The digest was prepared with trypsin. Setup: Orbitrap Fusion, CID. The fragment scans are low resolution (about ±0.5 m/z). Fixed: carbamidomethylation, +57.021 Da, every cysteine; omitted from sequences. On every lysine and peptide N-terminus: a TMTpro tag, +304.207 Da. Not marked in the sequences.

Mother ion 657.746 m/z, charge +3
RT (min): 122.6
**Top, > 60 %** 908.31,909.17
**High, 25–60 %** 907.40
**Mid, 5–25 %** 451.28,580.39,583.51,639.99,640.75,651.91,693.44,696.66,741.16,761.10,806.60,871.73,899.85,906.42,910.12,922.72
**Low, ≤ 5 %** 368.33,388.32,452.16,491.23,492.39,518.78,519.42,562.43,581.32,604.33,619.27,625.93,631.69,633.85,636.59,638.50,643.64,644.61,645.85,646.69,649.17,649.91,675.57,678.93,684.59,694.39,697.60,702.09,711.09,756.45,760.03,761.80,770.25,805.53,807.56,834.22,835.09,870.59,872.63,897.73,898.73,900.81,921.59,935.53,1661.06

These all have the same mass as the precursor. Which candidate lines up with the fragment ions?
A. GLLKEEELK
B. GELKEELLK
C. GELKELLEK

C, namely GELKELLEK.

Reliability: 0.99
Peak identities: y1 451.28, y1 isotope 452.16, b2 491.23, b4^2 518.78, y2-H2O 562.43, y2 580.39, y2 isotope 581.32, b5^2 583.51, b3 604.33, b6^2 639.99, prec-H2O^3 651.91, y6^2 684.59, y3 693.44, y3 isotope 694.39, b7^2 696.66, y7^2 741.16, b8^2 761.10, y8^2 805.53, y4 806.60, y4 isotope 807.56, y5 935.53